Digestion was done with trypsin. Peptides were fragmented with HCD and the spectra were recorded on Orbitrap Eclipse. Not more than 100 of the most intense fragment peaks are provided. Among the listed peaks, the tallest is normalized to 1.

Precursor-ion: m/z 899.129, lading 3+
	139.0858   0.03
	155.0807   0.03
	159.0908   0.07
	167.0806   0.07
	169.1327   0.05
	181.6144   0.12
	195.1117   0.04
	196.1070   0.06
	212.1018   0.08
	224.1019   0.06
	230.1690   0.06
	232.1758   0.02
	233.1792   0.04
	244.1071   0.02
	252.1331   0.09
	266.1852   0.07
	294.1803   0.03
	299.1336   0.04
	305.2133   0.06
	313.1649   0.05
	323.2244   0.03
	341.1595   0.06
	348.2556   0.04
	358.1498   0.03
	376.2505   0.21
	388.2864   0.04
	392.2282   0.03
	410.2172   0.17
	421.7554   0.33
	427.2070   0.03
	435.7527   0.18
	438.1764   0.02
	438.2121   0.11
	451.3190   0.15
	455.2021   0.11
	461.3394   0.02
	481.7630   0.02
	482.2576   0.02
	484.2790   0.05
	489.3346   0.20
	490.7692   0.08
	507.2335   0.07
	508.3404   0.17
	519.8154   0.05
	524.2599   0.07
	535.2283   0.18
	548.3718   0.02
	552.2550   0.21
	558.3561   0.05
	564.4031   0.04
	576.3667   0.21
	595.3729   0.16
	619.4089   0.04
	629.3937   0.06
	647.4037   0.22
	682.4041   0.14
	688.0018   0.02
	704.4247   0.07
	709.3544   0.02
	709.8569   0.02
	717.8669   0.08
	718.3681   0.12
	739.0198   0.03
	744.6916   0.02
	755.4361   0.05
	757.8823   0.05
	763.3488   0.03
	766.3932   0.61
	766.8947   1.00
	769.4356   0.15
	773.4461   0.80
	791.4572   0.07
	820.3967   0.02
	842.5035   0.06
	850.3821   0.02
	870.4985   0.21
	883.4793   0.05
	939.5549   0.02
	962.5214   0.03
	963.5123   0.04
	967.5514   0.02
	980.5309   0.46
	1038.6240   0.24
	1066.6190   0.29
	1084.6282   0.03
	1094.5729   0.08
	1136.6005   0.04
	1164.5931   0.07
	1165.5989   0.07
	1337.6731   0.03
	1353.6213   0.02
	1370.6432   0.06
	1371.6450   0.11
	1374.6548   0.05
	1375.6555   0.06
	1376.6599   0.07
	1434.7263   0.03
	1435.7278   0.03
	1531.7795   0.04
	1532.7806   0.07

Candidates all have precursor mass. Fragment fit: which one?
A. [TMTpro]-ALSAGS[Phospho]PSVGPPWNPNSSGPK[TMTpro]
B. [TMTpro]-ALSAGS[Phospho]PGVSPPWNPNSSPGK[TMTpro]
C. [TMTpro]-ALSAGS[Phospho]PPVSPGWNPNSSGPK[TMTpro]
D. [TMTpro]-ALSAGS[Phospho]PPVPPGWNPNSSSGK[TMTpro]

[TMTpro]-ALSAGS[Phospho]PPVPPGWNPNSSSGK[TMTpro], labeled D.

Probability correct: 99%
Peaks accounted for:
* 451.32 = y1
* 508.34 = y2
* 595.37 = y3
* 682.40 = y4
* 769.44 = y5
* 883.48 = y6
* 980.53 = y7
* 490.77 = y7(2+)
* 1094.57 = y8
* 1337.67 = y10
* 1434.73 = y11
* 717.87 = y11(2+)
* 1531.78 = y12
* 766.39 = y12(2+)
* 376.25 = b1
* 489.33 = b2
* 576.37 = b3
* 647.40 = b4
* 704.42 = b5
* 1164.59 = b9
* 962.52 = y7-H2O
* 963.51 = y7-NH3
* 481.76 = y7-H2O(2+)
* 482.26 = y7-NH3(2+)
* 709.35 = y11-NH3(2+)
* 757.88 = y12-NH3(2+)
* 558.36 = b3-H2O
* 629.39 = b4-H2O
* 773.45 = b6-H3PO4
* 870.50 = b7-H3PO4
* 967.55 = b8-H3PO4
* 1066.62 = b9-H3PO4
* 348.26 = a1
* 461.34 = a2
* 548.37 = a3
* 619.41 = a4
* 1136.60 = a9
* 155.08 = internal PG
* 195.11 = internal PP
* 212.10 = internal NP
* 244.11 = internal GW
* 252.13 = internal PPG
* 294.18 = internal PPV
* 299.13 = internal PNS
* 341.16 = internal PGW
* 358.15 = internal GWN
* 438.21 = internal PPGW
* 455.20 = internal PGWN
* 552.26 = internal PPGWN
* 159.09 = immonium W
* 305.21 = intact tag
* 709.86 = y11-NH3(2+) iso1
* 718.37 = y11(2+) iso1
* 766.89 = y12(2+) iso1
* 1165.60 = b9 iso1
* 1435.73 = y11 iso1
* 1532.78 = y12 iso1